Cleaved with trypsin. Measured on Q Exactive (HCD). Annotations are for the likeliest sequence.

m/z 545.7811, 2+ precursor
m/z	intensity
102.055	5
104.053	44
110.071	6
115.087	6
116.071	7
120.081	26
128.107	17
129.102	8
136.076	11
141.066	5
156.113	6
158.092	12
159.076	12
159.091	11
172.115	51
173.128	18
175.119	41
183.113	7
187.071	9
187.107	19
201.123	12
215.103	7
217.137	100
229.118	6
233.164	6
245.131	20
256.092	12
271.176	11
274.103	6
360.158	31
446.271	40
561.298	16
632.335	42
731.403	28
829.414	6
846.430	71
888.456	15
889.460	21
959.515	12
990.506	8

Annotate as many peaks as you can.
| m/z | ion |
|---|---|
| 104.053 | immonium M |
| 141.066 | internal SA-H2O |
| 158.092 | y1-NH3 |
| 159.076 | internal SA |
| 175.119 | y1 |
| 187.071 | internal AD |
| 187.107 | internal DV-CO |
| 201.123 | internal LD-CO |
| 215.103 | internal DV |
| 217.137 | a2 |
| 229.118 | internal LD |
| 245.131 | b2 |
| 256.092 | internal ADS-H2O |
| 271.176 | y2-NH3 |
| 274.103 | internal ADS |
| 360.158 | b3 |
| 446.271 | y4 |
| 561.298 | y5 |
| 632.335 | y6 |
| 731.403 | y7 |
| 846.430 | y8 |
| 959.515 | y9 |

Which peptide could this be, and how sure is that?
MLDVADSALR
ID confidence: 99%

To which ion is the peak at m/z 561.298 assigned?
m/z 561.298 = y5; the last 5 residues (DSALR), charge 1+.

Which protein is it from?
BMA-PUF-9 (Bma-puf-9, A0A0H5SHI1), residues 667 to 676; the same sequence is also encoded elsewhere (other genes: 2).